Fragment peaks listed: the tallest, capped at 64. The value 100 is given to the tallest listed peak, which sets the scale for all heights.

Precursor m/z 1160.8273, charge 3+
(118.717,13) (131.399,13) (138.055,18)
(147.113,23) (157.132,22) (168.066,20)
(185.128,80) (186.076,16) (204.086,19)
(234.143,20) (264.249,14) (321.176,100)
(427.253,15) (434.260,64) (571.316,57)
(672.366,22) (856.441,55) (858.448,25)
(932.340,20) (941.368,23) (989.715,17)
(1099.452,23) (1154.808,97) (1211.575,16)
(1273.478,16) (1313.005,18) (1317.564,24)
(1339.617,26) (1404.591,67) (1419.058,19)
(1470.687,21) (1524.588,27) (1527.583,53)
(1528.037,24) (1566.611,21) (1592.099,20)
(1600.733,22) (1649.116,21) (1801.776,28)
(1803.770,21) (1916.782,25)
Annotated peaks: {"y1": 147.113, "a2": 157.132, "b2": 185.128, "y2": 234.143, "y3": 321.176, "b4": 427.253, "y4": 434.260, "y5": 571.316, "y6": 672.366, "b8": 856.441, "y7": 858.448, "y17-NH3++": 932.340, "precursor-NH3+++": 1154.808, "b11": 1211.575, "y12": 1317.564, "y13": 1404.591, "y25++": 1419.058, "b13": 1470.687, "b16": 1801.776}
Putative peptide: IALESEGRPEEQMESDNC[Carbamidomethyl]SGGDDDWTHLSSK selected as M+1 (moderate) or IALESEGRPEEQMESDN[Deamidated]C[Carbamidomethyl]SGGDDDWTHLSSK (very weak)
Source protein: Sequestosome-1 (SQSTM1, Q13501) | Species: Homo sapiens

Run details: The sample was obtained from Homo sapiens. Experimental condition: fraction: 08. The sample was digested using trypsin. Peptides were fragmented with HCD.